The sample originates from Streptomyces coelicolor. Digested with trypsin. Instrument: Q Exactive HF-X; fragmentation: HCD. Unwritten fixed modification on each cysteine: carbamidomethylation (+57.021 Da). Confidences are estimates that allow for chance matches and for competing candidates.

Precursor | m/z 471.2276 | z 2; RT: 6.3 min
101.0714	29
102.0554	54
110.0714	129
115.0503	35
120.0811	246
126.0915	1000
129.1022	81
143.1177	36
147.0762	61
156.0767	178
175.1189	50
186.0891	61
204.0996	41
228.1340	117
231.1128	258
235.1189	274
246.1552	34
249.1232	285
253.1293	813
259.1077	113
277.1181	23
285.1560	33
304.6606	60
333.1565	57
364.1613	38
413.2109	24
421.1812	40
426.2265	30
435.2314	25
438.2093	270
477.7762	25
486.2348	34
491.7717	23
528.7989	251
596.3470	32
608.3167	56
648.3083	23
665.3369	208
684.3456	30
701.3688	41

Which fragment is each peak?
156.0767  y1
253.1293  y2
438.2093  y4
608.3167  y5
304.6606  y5^2
665.3369  y6
277.1181  b2
235.1189  y2-H2O
364.1613  y3-NH3
421.1812  y4-NH3
648.3083  y6-NH3
259.1077  b2-H2O
486.2348  b4-H2O
102.0554  a1
249.1232  a2
186.0891  GQ internal
228.1340  GK[+42.0106] internal
285.1560  GK[+42.0106]G internal
413.2109  GK[+42.0106]GQ internal
101.0714  imm(Q)
110.0714  imm(H)
120.0811  imm(F)
126.0915  imm(K(ac)-NH3)
143.1177  imm(K(ac))

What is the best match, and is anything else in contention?
EFGK[+42.0106]GQPH
Confidence: almost certain, 99%

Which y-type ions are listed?
y1, y2, y4, y5 and y6.